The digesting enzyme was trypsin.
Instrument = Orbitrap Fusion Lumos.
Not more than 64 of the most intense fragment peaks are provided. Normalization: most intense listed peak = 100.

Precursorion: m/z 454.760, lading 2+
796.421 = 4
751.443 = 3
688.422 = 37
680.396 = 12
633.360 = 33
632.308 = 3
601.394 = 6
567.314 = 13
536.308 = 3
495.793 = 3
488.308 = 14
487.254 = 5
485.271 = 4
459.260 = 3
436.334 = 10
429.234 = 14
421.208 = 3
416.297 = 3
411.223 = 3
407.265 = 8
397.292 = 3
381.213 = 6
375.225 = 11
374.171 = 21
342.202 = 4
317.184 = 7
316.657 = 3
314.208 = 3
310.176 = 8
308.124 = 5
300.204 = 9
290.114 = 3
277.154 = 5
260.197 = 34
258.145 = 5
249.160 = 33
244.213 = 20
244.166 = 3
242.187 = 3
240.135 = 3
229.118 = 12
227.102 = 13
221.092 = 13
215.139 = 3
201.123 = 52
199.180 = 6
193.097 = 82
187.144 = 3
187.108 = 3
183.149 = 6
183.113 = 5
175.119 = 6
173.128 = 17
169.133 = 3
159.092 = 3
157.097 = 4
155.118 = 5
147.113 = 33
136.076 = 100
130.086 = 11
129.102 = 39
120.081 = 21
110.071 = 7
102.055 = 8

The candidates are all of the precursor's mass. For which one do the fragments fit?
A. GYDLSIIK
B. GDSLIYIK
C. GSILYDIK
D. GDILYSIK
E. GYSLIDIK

Choice E, GYSLIDIK. Matched ions (b and y): 4 for A, 2 for B, 4 for C, 2 for D and 9 for E.

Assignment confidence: firm
Fragment assignments:
* 147.113 = y1
* 260.197 = y2
* 375.225 = y3
* 488.308 = y4
* 601.394 = y5
* 688.422 = y6
* 221.092 = b2
* 308.124 = b3
* 421.208 = b4
* 129.102 = y1-H2O
* 130.086 = y1-NH3
* 242.187 = y2-H2O
* 290.114 = b3-H2O
* 193.097 = a2
* 173.128 = int SL-CO
* 183.113 = int SL-H2O
* 201.123 = int SL
* 229.118 = int ID
* 314.208 = int SLI
* 342.202 = int LID
* 429.234 = int SLID
* 136.076 = imm. Y